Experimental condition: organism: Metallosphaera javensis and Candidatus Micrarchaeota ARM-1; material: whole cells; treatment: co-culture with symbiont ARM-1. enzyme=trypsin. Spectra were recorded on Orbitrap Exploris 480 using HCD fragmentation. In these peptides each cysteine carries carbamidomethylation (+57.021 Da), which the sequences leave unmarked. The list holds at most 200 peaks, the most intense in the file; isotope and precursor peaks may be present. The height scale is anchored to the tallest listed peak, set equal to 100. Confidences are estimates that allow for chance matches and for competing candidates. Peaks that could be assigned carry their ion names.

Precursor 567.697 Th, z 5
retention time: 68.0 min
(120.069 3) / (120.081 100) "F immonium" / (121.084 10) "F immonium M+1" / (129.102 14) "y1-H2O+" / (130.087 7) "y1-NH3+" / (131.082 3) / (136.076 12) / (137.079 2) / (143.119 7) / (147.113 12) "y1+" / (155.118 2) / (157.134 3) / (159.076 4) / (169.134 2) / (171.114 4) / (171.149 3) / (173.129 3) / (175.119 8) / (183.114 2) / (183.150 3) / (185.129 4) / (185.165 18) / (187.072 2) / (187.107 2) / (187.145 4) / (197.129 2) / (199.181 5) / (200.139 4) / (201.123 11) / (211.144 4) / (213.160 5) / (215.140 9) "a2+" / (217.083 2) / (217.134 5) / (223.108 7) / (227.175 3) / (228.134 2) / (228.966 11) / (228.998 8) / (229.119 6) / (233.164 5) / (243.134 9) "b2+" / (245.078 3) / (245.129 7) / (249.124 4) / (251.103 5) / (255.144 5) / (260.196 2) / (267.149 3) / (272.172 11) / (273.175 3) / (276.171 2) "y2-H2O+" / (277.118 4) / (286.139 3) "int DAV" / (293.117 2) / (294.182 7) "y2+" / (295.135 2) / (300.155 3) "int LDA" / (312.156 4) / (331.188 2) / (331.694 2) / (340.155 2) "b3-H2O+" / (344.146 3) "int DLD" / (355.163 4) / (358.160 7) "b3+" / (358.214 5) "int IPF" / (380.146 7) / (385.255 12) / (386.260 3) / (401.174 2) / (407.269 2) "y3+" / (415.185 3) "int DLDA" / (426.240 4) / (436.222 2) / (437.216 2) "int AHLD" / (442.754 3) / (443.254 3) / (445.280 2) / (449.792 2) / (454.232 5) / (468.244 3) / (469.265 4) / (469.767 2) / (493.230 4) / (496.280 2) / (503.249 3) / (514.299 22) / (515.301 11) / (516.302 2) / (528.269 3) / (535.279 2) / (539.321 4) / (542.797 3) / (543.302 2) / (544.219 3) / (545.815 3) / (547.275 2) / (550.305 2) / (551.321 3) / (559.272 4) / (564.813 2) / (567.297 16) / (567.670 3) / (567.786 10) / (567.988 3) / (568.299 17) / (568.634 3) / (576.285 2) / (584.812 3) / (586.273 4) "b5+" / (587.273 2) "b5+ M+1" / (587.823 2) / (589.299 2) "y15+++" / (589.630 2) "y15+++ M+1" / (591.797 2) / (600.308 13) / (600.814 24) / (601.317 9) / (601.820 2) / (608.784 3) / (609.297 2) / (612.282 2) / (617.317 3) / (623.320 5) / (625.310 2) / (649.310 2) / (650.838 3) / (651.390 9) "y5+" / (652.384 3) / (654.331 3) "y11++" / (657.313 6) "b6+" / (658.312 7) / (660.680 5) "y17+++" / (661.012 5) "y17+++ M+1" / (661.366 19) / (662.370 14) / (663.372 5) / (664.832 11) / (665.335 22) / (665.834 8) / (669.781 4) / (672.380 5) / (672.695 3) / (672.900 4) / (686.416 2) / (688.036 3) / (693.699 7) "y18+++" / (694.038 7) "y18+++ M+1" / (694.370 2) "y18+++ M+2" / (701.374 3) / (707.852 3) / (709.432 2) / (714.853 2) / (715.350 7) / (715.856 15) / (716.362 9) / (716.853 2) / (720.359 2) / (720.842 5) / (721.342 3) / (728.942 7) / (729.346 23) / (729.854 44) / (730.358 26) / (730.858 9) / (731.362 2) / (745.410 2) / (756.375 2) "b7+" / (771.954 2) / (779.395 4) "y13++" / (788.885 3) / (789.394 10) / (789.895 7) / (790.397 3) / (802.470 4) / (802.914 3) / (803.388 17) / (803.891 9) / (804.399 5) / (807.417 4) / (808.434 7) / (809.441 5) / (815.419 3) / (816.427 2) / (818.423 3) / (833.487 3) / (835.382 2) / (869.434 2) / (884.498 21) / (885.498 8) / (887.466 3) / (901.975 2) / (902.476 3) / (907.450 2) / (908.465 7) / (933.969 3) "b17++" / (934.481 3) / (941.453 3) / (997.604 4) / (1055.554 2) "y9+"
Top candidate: LEDLDAVVLTHAHLDHSGM[Oxidation]IPFLFK (confidence 0.90)
PTMs: oxidation on M19
Share of listed intensity explained: 22%
Bonds covered: 15 of 24
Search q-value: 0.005
Neutral mass: 2833.449 Da
Residues the ladder does not order: L1-E2, L4-D5, L9-T10, H11-A12, H13-L14, D15-H16, G18-I20, P21-F22